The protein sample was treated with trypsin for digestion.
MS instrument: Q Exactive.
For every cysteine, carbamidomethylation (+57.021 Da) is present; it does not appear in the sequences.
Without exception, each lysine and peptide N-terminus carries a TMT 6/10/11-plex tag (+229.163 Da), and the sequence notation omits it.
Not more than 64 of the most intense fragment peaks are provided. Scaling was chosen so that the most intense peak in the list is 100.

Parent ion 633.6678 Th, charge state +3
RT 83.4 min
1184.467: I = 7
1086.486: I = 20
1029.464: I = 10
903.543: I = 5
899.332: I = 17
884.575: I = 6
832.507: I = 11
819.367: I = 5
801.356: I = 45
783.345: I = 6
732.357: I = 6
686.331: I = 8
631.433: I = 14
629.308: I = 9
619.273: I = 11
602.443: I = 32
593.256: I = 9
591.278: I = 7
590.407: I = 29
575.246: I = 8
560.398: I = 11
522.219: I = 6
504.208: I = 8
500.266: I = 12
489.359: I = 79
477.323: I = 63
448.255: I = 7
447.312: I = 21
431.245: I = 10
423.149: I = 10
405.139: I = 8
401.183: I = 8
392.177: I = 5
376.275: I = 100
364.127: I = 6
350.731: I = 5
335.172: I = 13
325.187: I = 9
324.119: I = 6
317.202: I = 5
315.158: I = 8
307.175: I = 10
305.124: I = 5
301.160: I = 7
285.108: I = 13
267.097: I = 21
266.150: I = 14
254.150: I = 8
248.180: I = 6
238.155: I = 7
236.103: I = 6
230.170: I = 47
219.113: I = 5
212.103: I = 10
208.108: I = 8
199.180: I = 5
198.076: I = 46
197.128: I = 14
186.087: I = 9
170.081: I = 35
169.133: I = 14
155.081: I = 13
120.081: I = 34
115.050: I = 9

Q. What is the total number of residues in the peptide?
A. Its length is 13 residues.

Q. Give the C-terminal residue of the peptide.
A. K, lysine.

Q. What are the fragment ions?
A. [(376.275, "y1"), (489.359, "y2"), (602.443, "y3"), (317.202, "b1"), (431.245, "b2"), (899.332, "b6"), (1184.467, "b9"), (500.266, "b3-98"), (629.308, "b4-98"), (686.331, "b5-98"), (801.356, "b6-98"), (1029.464, "b8-98"), (1086.486, "b9-98"), (230.170, "tag ion")]

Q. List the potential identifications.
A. SNS[+79.9663]EGDLDGLILK (prob. 99%)

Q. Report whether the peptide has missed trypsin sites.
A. No missed cleavages.